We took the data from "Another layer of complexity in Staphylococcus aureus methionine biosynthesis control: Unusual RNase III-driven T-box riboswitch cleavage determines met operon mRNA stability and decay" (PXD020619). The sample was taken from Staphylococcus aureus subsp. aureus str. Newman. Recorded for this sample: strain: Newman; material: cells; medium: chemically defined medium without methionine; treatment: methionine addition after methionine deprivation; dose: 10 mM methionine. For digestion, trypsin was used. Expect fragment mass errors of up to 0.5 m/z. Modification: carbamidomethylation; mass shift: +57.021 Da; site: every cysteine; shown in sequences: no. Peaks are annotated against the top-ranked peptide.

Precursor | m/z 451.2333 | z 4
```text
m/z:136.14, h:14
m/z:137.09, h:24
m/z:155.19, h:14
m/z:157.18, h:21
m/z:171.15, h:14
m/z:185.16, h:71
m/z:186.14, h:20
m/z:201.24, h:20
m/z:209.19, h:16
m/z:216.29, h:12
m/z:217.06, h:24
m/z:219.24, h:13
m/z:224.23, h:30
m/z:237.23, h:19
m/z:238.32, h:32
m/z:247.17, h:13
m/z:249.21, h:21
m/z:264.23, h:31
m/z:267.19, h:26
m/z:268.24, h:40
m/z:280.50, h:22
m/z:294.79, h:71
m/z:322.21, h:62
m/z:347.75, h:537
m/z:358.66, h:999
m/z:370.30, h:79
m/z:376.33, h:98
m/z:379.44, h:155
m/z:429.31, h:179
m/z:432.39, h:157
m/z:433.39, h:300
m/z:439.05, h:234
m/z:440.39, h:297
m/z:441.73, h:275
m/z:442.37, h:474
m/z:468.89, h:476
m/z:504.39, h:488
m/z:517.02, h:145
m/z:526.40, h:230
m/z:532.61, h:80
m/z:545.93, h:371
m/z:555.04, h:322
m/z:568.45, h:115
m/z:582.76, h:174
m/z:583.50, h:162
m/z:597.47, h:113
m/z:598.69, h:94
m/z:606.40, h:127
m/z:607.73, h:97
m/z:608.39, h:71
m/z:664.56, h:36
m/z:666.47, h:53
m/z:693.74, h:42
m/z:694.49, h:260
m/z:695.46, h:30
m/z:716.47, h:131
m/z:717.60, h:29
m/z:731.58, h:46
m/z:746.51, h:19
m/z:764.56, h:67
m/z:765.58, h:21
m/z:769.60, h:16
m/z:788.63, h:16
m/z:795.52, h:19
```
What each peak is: 185.16 -> y1, 322.21 -> y2, 597.47 -> y4, 694.49 -> y5, 347.75 -> y5++, 526.40 -> y9++, 607.73 -> y10++, 664.56 -> y11++, 238.32 -> b4++, 294.79 -> b5++, 376.33 -> b6++, 433.39 -> b7++, 468.89 -> b8++, 504.39 -> b9++, 555.04 -> b10++, 545.93 -> b10-H2O++, 695.46 -> y5 isotope
Sequence: HVTHLYNAATPFQHR(+10) 0.99
Mods: a heavy SILAC label on R15
Monoisotopic mass: 1800.9048 Da
Mass error: -0.4 ppm
Explained intensity: 44%
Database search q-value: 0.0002
Source protein: N-acetylglucosamine-6-phosphate deacetylase (nagA, A0A0H3K7G5)
Location: 223-237
Observed mass: 1800.904 Da